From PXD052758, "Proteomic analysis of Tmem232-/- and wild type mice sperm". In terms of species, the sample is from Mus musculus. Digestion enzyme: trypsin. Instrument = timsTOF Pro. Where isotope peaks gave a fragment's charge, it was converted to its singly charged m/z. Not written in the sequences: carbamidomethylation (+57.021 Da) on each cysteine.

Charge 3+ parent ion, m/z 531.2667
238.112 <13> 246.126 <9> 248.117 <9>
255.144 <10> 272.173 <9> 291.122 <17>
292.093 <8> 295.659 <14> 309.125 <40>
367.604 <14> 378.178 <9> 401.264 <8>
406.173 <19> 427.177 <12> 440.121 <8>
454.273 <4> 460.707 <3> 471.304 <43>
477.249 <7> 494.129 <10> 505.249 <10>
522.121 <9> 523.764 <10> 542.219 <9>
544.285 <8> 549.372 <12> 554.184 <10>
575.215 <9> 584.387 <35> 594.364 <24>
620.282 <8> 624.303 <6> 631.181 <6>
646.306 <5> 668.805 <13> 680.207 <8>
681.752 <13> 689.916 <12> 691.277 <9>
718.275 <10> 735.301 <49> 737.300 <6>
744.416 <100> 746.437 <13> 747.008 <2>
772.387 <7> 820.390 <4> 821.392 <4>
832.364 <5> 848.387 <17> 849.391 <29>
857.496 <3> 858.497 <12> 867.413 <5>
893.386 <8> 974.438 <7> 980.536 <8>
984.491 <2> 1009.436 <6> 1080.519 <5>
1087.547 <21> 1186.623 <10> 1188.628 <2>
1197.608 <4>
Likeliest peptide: HGNPVDDICIAKPR, 0.90
Modified residues: only the fixed ones
Bonds covered: 9 of 13
Protein's organism: Mus musculus
Stretches of unproven order: H1-N3, A11-K12, P13-R14
Fragment ions: 255.144 [y_2-NH3]; 272.173 [y_2]; 291.122 [b_3-H2O]; 309.125 [b_3]; 454.273 [y_4-NH3]; 471.304 [y_4]; 505.249 [b_5]; 544.285 [y_9++]; 584.387 [y_5]; 620.282 [b_6]; 718.275 [b_7-NH3]; 735.301 [b_7]; 744.416 [y_6]; 820.390 [a_8]; 821.392 [a_8 13C]; 848.387 [b_8]; 857.496 [y_7]; 1087.547 [y_9]; 1186.623 [y_10]